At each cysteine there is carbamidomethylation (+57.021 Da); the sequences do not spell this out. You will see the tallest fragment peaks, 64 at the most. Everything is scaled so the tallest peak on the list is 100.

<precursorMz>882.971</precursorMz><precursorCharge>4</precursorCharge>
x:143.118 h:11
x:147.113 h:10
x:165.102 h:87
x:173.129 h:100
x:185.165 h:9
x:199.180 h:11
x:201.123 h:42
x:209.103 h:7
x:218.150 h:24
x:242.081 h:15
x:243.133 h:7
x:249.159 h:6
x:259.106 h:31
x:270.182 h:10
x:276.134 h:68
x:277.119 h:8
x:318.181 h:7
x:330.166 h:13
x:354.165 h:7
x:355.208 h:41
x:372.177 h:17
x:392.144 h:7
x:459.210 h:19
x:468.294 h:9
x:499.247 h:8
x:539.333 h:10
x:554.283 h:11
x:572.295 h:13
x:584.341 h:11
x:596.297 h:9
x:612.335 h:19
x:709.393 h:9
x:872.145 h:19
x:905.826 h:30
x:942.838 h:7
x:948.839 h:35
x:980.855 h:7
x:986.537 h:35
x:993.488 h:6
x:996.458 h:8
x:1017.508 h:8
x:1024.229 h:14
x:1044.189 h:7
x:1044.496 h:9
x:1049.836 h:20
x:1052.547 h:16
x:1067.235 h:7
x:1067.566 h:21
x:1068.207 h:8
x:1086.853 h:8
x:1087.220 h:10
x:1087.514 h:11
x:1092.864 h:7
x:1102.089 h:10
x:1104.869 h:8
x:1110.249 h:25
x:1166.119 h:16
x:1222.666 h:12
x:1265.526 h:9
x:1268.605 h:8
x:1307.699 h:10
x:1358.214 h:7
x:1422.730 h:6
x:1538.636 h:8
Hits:
1) TVEELLETGLIQVATKEEELNAIRTENSSLAK | 90%
Theoretical neutral mass: 3527.8570 Da
Explained intensity: 49%
Backbone bonds with an ion: 13 of 31
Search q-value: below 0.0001
Residues whose order the peaks leave open: T1-V2, G9-L10, A14-L30
Peak identities:
x:143.118 h:11 ion:none
x:147.113 h:10 ion:y1
x:165.102 h:87 ion:none
x:173.129 h:100 ion:a2
x:185.165 h:9 ion:none
x:199.180 h:11 ion:none
x:201.123 h:42 ion:b2
x:209.103 h:7 ion:none
x:218.150 h:24 ion:y2
x:242.081 h:15 ion:none
x:243.133 h:7 ion:internal EL
x:249.159 h:6 ion:none
x:259.106 h:31 ion:none
x:270.182 h:10 ion:none
x:276.134 h:68 ion:none
x:277.119 h:8 ion:none
x:318.181 h:7 ion:none
x:330.166 h:13 ion:b3
x:354.165 h:7 ion:internal EEL-H2O
x:355.208 h:41 ion:none
x:372.177 h:17 ion:internal EEL
x:392.144 h:7 ion:none
x:459.210 h:19 ion:b4
x:468.294 h:9 ion:none
x:499.247 h:8 ion:none
x:539.333 h:10 ion:none
x:554.283 h:11 ion:b5-H2O
x:572.295 h:13 ion:b5
x:584.341 h:11 ion:none
x:596.297 h:9 ion:none
x:612.335 h:19 ion:none
x:709.393 h:9 ion:none
x:872.145 h:19 ion:y24 3+
x:905.826 h:30 ion:y25 3+
x:942.838 h:7 ion:none
x:948.839 h:35 ion:y26 3+
x:980.855 h:7 ion:none
x:986.537 h:35 ion:y27 3+
x:993.488 h:6 ion:none
x:996.458 h:8 ion:none
x:1017.508 h:8 ion:none
x:1024.229 h:14 ion:y28 3+
x:1044.189 h:7 ion:none
x:1044.496 h:9 ion:none
x:1049.836 h:20 ion:none
x:1052.547 h:16 ion:y19 2+
x:1067.235 h:7 ion:y29 3+
x:1067.566 h:21 ion:b10-H2O
x:1068.207 h:8 ion:none
x:1086.853 h:8 ion:none
x:1087.220 h:10 ion:none
x:1087.514 h:11 ion:none
x:1092.864 h:7 ion:none
x:1102.089 h:10 ion:y20 2+
x:1104.869 h:8 ion:none
x:1110.249 h:25 ion:y30 3+
x:1166.119 h:16 ion:y21 2+
x:1222.666 h:12 ion:y22 2+
x:1265.526 h:9 ion:none
x:1268.605 h:8 ion:none
x:1307.699 h:10 ion:y24 2+
x:1358.214 h:7 ion:y25 2+
x:1422.730 h:6 ion:y26 2+
x:1538.636 h:8 ion:none

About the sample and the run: The sample under study is from Bos taurus. Sample details: material: anterior pituitary; time: 21 weeks of age. The digest was prepared with trypsin. For these measurements the instrument was Q Exactive HF and fragmentation was done by HCD.